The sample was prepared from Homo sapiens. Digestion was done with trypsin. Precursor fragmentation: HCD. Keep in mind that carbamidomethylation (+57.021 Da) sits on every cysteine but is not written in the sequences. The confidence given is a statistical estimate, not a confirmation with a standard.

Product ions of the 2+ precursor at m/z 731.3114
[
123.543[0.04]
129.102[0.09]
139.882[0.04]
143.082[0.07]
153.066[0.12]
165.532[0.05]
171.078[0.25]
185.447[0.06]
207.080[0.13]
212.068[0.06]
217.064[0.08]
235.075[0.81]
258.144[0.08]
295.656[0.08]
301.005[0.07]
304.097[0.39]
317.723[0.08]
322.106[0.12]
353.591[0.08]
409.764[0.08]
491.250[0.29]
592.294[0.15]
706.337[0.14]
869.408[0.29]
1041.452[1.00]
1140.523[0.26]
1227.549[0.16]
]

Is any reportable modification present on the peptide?
Yes, it carries oxidation on M1.

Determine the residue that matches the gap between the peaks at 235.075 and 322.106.
Between the peaks lies a gap of 87.031, matching serine (S), for which the residue mass is 87.032.

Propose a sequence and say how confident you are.
  M[+15.9949]SSVGDYNTSEQK (99%)

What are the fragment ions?
491.25  y_4
592.29  y_5
706.34  y_6
869.41  y_7
1041.45  y_9
1140.52  y_10
1227.55  y_11
235.08  b_2
322.11  b_3
129.10  y_1-H2O
258.14  y_2-NH3
171.08  b_2-CH4SO
217.06  b_2-H2O
304.10  b_3-H2O
207.08  a_2

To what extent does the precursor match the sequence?
The theoretical m/z is 731.3117, which gives an error of -0.5 ppm.

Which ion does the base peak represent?
The ion observed at m/z 1041.452 is y_9. It represents the last 9 residues (GDYNTSEQK), charge 1+.